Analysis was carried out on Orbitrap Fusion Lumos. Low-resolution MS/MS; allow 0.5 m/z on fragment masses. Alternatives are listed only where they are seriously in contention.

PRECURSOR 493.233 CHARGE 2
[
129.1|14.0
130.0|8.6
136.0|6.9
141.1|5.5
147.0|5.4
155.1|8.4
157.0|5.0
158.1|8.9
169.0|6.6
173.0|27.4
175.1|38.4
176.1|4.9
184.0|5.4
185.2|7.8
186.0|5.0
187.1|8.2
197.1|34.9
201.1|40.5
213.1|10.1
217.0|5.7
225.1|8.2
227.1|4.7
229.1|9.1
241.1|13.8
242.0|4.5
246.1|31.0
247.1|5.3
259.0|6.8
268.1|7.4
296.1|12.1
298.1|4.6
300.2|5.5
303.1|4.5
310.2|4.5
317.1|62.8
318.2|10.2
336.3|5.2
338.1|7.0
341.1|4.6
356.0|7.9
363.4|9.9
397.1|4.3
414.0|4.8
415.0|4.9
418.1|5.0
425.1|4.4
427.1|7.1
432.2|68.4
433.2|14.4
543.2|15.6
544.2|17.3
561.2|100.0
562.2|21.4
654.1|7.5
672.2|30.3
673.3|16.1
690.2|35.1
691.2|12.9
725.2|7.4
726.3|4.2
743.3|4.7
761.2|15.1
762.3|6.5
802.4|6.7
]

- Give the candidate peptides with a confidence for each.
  {"(-18.01)-ELAEEDAAR": "almost certain, 99%"}

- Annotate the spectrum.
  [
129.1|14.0 [n/a]
130.0|8.6 [n/a]
136.0|6.9 [n/a]
141.1|5.5 [n/a]
147.0|5.4 [n/a]
155.1|8.4 [n/a]
157.0|5.0 [y1-H2O]
158.1|8.9 [y1-NH3]
169.0|6.6 [n/a]
173.0|27.4 [n/a]
175.1|38.4 [y1]
176.1|4.9 [n/a]
184.0|5.4 [n/a]
185.2|7.8 [n/a]
186.0|5.0 [n/a]
187.1|8.2 [n/a]
197.1|34.9 [a2]
201.1|40.5 [n/a]
213.1|10.1 [n/a]
217.0|5.7 [n/a]
225.1|8.2 [b2]
227.1|4.7 [n/a]
229.1|9.1 [y2-NH3]
241.1|13.8 [n/a]
242.0|4.5 [n/a]
246.1|31.0 [y2]
247.1|5.3 [n/a]
259.0|6.8 [n/a]
268.1|7.4 [a3]
296.1|12.1 [b3]
298.1|4.6 [n/a]
300.2|5.5 [y3-NH3]
303.1|4.5 [n/a]
310.2|4.5 [n/a]
317.1|62.8 [y3]
318.2|10.2 [n/a]
336.3|5.2 [n/a]
338.1|7.0 [n/a]
341.1|4.6 [n/a]
356.0|7.9 [n/a]
363.4|9.9 [n/a]
397.1|4.3 [n/a]
414.0|4.8 [y4-H2O]
415.0|4.9 [y4-NH3]
418.1|5.0 [n/a]
425.1|4.4 [b4]
427.1|7.1 [n/a]
432.2|68.4 [y4]
433.2|14.4 [y4 iso1]
543.2|15.6 [y5-H2O]
544.2|17.3 [y5-NH3]
561.2|100.0 [y5]
562.2|21.4 [y5 iso1]
654.1|7.5 [n/a]
672.2|30.3 [n/a]
673.3|16.1 [n/a]
690.2|35.1 [y6]
691.2|12.9 [y6 iso1]
725.2|7.4 [n/a]
726.3|4.2 [n/a]
743.3|4.7 [y7-H2O]
761.2|15.1 [y7]
762.3|6.5 [y7 iso1]
802.4|6.7 [n/a]
]

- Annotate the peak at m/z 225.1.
  m/z 225.1: b2, the first 2 residues (EL), charge 1+.

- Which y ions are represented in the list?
  y1, y2, y3, y4, y5, y6 and y7.

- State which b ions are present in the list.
  b2, b3 and b4.